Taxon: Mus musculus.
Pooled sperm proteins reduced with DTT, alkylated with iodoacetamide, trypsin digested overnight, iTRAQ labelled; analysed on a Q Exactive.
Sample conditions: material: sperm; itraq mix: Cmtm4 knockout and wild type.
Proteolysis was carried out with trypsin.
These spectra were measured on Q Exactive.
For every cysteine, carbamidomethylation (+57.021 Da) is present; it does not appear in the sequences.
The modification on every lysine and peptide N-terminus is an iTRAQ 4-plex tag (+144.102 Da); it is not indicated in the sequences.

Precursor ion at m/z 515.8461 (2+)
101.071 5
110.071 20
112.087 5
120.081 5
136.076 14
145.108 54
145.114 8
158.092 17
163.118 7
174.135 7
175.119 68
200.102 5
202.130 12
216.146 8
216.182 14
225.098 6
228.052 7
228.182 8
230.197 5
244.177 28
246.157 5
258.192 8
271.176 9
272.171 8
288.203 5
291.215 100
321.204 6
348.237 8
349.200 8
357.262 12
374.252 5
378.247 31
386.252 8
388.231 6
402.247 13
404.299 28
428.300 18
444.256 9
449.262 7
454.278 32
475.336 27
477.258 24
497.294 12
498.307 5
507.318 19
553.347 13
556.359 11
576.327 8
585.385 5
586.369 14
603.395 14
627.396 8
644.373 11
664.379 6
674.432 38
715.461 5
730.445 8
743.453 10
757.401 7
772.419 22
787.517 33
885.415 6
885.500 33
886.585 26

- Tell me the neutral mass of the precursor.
  A neutral mass of 1029.678 Da follows from (m/z − 1.00728) × 2.

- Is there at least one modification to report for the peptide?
  None to report.

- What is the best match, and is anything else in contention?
  1) VIAQALK [99%]

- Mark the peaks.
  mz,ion
291.215,y1
145.108,whole tag
674.432,y5
787.517,y6
244.177,b1
404.299,y2
475.336,y3
428.300,b3
603.395,y4
586.369,y4-NH3
216.182,a1
357.262,b2
556.359,b4
627.396,b5
585.385,y4-H2O
101.071,immonium Q